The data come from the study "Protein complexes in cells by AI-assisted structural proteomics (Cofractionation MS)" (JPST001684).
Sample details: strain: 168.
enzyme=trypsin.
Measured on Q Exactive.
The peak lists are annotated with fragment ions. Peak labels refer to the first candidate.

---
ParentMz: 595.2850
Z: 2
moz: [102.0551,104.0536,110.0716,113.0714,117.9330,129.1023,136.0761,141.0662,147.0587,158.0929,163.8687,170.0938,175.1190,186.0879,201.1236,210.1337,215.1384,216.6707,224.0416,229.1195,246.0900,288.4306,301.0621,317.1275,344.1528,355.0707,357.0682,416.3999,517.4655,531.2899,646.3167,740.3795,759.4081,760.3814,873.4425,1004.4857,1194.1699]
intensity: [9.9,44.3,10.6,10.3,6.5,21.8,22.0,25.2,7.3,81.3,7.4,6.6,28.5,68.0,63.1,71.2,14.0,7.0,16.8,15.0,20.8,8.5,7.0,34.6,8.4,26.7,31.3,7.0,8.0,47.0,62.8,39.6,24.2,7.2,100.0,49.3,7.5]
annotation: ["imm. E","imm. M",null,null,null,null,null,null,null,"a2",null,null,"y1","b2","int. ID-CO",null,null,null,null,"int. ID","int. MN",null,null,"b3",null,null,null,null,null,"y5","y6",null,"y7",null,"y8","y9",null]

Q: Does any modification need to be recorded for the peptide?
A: No, nothing to report.

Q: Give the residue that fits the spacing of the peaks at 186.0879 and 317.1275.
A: That is a gap of 131.0396, so it matches methionine (M) (residue mass 131.0405).

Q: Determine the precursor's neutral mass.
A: 1188.555 Da, the result of (m/z minus 1.00728) times 2.

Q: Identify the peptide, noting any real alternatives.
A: NAMNIDGLGER - 99%

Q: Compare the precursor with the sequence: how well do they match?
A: Against the calculated m/z of 595.2851, the error is -0.2 ppm.

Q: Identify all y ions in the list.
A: y1, y5, y6, y7, y8 and y9.

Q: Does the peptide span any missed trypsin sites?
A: It has none.